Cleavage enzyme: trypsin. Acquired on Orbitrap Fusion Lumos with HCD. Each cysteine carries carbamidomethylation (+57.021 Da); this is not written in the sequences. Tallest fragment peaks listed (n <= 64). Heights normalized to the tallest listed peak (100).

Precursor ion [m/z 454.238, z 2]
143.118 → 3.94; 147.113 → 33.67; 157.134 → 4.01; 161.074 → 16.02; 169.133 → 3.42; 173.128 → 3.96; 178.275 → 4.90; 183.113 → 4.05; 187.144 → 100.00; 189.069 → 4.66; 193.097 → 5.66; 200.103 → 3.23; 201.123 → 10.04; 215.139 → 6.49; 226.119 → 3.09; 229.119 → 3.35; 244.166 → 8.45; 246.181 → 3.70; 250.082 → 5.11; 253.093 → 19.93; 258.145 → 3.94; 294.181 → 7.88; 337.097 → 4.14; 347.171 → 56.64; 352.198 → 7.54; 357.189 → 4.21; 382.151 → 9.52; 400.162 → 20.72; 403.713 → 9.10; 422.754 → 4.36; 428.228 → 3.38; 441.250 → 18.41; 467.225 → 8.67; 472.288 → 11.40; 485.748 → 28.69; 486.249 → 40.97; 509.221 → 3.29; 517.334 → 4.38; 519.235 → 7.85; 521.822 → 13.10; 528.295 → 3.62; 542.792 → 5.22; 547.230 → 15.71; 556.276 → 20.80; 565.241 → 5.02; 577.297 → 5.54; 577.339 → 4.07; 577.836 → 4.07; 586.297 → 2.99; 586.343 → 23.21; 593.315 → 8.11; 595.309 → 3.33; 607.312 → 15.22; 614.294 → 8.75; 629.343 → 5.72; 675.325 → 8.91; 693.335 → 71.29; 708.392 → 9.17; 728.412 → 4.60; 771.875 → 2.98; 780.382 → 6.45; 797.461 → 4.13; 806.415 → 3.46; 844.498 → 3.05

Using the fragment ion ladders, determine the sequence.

The precursor's neutral mass is 906.461 Da, given m/z 454.238 and charge 2+.

y ladder, read from the C-terminal end, beginning with water plus a proton (19.018):
y1 147.113: +128.095 = K
y2 294.181: +147.068 = F
y3 441.250: +147.069 = F
y4 556.276: +115.026 = D
y5 693.335: +137.059 = H
y6 806.415: +113.080 = L/I
Last y ion to whole peptide (MH+): 101.05 = T

Series: b; read from: N-terminus; start: a proton (1.007):
b2 215.139: +214.132 = a gap, perhaps L/I + T
b3 352.198: +137.059 = H
b4 467.225: +115.027 = D
b5 614.294: +147.069 = F
Going from the last b ion to the whole peptide (MH+ minus water): 275.16 = a gap, perhaps F + K

The matched peptide reads TIHDFFK and has a calculated mass of 906.460 Da. Note that the steps do not separate L from I.

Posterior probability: 99%
What each peak is: 147.113: y(1); 294.181: y(2); 441.250: y(3); 556.276: y(4); 693.335: y(5); 347.171: y(5)++; 806.415: y(6); 403.713: y(6)++; 215.139: b(2); 352.198: b(3); 467.225: b(4); 614.294: b(5); 675.325: y(5)-H2O; 187.144: a(2); 586.297: a(5); 253.093: int(HD); 400.162: int(HDF); 547.230: int(HDFF)